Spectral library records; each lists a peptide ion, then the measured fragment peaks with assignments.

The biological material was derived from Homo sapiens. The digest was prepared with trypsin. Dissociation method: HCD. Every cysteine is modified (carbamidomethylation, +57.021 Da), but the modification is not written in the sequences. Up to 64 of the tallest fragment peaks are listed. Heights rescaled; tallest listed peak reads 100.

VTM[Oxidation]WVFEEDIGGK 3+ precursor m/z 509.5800
m/z:1089.488 height:10 annotation:b9-CH4SO
m/z:903.496 height:4
m/z:894.418 height:14 annotation:y8
m/z:858.389 height:4
m/z:845.416 height:18 annotation:b7-CH4SO
m/z:827.407 height:3
m/z:790.411 height:43
m/z:789.410 height:14
m/z:759.450 height:18
m/z:747.351 height:32 annotation:y7
m/z:729.340 height:18 annotation:y7-H2O
m/z:716.374 height:27 annotation:b6-CH4SO
m/z:711.329 height:8
m/z:698.359 height:8
m/z:688.376 height:4
m/z:653.333 height:4
m/z:618.308 height:51 annotation:y6
m/z:612.383 height:6
m/z:600.298 height:17 annotation:y6-H2O
m/z:574.339 height:4
m/z:569.307 height:44 annotation:b5-CH4SO
m/z:551.297 height:9
m/z:541.313 height:43
m/z:489.266 height:45 annotation:y5
m/z:474.267 height:4
m/z:470.240 height:6 annotation:b4-CH4SO
m/z:456.292 height:7
m/z:452.227 height:5
m/z:442.246 height:8
m/z:440.250 height:18
m/z:433.223 height:3 annotation:WVF internal
m/z:412.255 height:21
m/z:409.215 height:4
m/z:374.239 height:54 annotation:y4
m/z:361.183 height:4
m/z:356.109 height:6
m/z:355.233 height:5
m/z:344.694 height:9
m/z:322.183 height:9
m/z:301.186 height:14
m/z:286.156 height:5 annotation:WV internal
m/z:277.117 height:9 annotation:FE internal
m/z:271.160 height:24
m/z:261.155 height:100 annotation:y3
m/z:260.107 height:4
m/z:258.160 height:6 annotation:WV-CO internal
m/z:249.123 height:8 annotation:FE-CO internal
m/z:245.076 height:4 annotation:ED internal
m/z:241.133 height:6
m/z:241.082 height:7
m/z:227.175 height:4
m/z:227.066 height:4 annotation:ED-H2O internal
m/z:204.134 height:21 annotation:y2
m/z:201.123 height:11 annotation:b2
m/z:199.180 height:19
m/z:186.123 height:6 annotation:y2-H2O
m/z:185.092 height:13
m/z:184.111 height:4
m/z:147.113 height:15 annotation:y1
m/z:130.086 height:8 annotation:y1-NH3
m/z:130.065 height:28
m/z:130.050 height:4
m/z:129.102 height:20 annotation:y1-H2O
m/z:120.081 height:64 annotation:F immonium
Reliability: confident